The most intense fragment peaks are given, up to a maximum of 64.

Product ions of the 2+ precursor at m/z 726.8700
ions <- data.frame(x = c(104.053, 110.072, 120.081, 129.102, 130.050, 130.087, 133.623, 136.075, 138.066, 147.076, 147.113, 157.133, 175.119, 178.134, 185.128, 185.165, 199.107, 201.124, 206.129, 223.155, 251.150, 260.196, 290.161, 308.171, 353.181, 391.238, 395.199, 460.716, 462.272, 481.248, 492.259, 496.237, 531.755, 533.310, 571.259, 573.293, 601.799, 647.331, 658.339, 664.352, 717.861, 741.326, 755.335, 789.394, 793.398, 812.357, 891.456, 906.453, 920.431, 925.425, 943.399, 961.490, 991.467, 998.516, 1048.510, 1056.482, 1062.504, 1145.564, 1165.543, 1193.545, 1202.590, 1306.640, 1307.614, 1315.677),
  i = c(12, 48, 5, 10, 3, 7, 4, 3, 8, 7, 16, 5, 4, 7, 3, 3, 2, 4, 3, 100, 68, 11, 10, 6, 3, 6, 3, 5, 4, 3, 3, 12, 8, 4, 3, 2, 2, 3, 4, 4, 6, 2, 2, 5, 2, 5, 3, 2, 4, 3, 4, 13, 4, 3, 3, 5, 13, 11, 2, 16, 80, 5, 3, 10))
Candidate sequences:
1. HIGPSPAEMAAMLK - secure, 99%
Modified residues: none; Formula: C63H105N17O18S2; Calculated monoisotopic mass: 1451.7265 Da; Mass error: -0.7 ppm; Intensity explained: 85%; Bonds covered: 12 of 13; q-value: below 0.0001; Species: Paracoccus denitrificans; Residues whose order the peaks leave open: P6-A7
Explained peaks:
- imm. M, 104.053
- imm. H, 110.072
- y1-H2O, 129.102
- y1-NH3, 130.087
- y1, 147.113
- a2, 223.155
- b2, 251.150
- y2, 260.196
- b3-H2O, 290.161
- b3, 308.171
- internal-PSPA, 353.181
- y3, 391.238
- b8^2, 395.199
- b9^2, 460.716
- y4, 462.272
- y9^2, 481.248
- b5, 492.259
- b10^2, 496.237
- b11^2, 531.755
- y5, 533.310
- internal-PAEMAA, 571.259
- y11^2, 573.293
- y12^2, 601.799
- y6-NH3, 647.331
- y13^2, 658.339
- y6, 664.352
- prec-H2O^2, 717.861
- b8, 789.394
- y7, 793.398
- b9, 920.431
- y9, 961.490
- b10, 991.467
- y10, 1048.510
- b11, 1062.504
- y11, 1145.564
- a12, 1165.543
- b12, 1193.545
- y12, 1202.590
- b13, 1306.640
- y13, 1315.677

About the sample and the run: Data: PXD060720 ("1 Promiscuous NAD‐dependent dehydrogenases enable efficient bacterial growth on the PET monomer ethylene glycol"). Source organism: Paracoccus denitrificans SD1. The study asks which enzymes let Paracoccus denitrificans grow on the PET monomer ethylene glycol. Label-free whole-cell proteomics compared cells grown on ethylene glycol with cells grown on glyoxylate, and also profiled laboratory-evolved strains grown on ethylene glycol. Recorded for this sample: material: cells. Enzymatic digestion was performed using trypsin. MS instrument: Orbitrap Exploris 480 | fragmentation: HCD.